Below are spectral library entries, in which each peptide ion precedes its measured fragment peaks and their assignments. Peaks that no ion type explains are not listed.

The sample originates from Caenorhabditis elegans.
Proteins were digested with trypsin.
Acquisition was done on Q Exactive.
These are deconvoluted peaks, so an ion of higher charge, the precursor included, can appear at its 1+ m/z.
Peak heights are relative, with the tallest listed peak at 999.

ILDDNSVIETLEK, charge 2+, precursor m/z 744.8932
- 147.112 | 290 = y1
- 199.180 | 999 = a2
- 227.175 | 206 = b2
- 276.154 | 44 = y2
- 490.285 | 277 = y4
- 619.332 | 123 = y5
- 732.411 | 318 = y6
- 831.484 | 70 = y7
- 1147.572 | 119 = y10
- 1262.607 | 894 = y11
- 1375.685 | 52 = y12
Conf.: almost certain

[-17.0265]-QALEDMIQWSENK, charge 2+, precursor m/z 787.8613
- 243.133 | 135 = int(LE)
- 245.076 | 44 = int(ED)
- 247.076 | 48 = int(DM)
- 261.155 | 343 = y2
- 268.162 | 60 = a3
- 296.160 | 400 = b3
- 358.161 | 250 = int(LED)
- 425.202 | 122 = b4
- 477.229 | 348 = y4
- 522.217 | 73 = b5-H2O
- 540.229 | 999 = b5
- 663.305 | 235 = y5
- 671.276 | 83 = b6
- 773.354 | 55 = y6-H2O
- 774.346 | 210 = y6-NH3
- 791.362 | 303 = y6
- 904.447 | 240 = y7
- 1035.482 | 54 = y8
- 1150.521 | 121 = y9
Conf.: almost certain